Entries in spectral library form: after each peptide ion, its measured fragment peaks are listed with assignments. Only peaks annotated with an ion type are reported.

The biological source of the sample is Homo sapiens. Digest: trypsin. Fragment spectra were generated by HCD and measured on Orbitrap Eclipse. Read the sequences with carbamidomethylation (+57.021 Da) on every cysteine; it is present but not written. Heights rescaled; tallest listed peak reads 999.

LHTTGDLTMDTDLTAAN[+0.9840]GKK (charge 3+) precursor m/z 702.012
129.102	959	y1-18
147.112	437	y1
251.151	727	b2
332.228	426	y3
447.252	695	y4
518.288	440	y5
589.326	389	y6
625.296	354	b6
690.375	999	y7
738.377	438	b7
803.449	396	y8
821.427	496	b8-18
839.426	710	b8
918.493	319	y9
1019.543	638	y10
1085.511	426	b10
1301.566	328	b12
Confidence: highly likely, 95%

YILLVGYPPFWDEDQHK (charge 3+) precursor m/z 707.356
120.080	205	imm. F
129.102	104	y1-18
136.075	460	imm. Y
147.113	48	y1
159.092	51	imm. W
185.164	113	int LV-28
199.180	131	int IL-28
213.159	194	int LV
227.174	168	int IL
249.159	528	a2
270.180	81	int LVG
277.153	429	b2
326.243	110	int LLV
342.182	41	int PPF
390.240	176	b3
412.230	43	y3
601.268	61	y9^2
640.792	82	y10-18^2
641.295	106	y10-18^2 13C
649.792	670	y10^2
650.293	999	y10^2 13C
771.319	81	y6
957.410	120	y7
1104.475	72	y8
1201.531	157	y9
1298.570	273	y10
1299.577	285	y10 13C
Confidence: almost certain, 99%

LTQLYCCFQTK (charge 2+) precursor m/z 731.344
120.081	299	imm. F
129.102	265	y1-18
136.076	363	imm. Y
147.113	187	y1
187.143	217	a2
197.129	204	b2-18
214.155	163	int QL-28
230.114	317	int TQ
242.150	142	int QL
248.160	218	y2
325.186	350	b3-18
343.202	341	b3
359.199	141	y3-17
376.221	147	y3
615.274	312	y9-18^2
683.315	292	y5
843.338	547	y6
1006.404	999	y7
1119.494	512	y8
1230.523	147	y9-17
1247.557	183	y9
Confidence: almost certain, 99%

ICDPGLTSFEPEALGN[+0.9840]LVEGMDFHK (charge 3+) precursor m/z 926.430
120.081	407	imm. F
129.102	512	y1-18
147.113	341	y1
274.121	456	b2
389.145	342	b3
431.237	355	y3
656.301	349	b6
734.333	386	y6
863.379	735	y7
962.450	512	y8
1075.514	520	y9
1120.509	543	b10
1190.558	437	y10
1247.580	999	y11
1360.675	375	y12
1361.668	596	y12 13C
Confidence: almost certain, 98%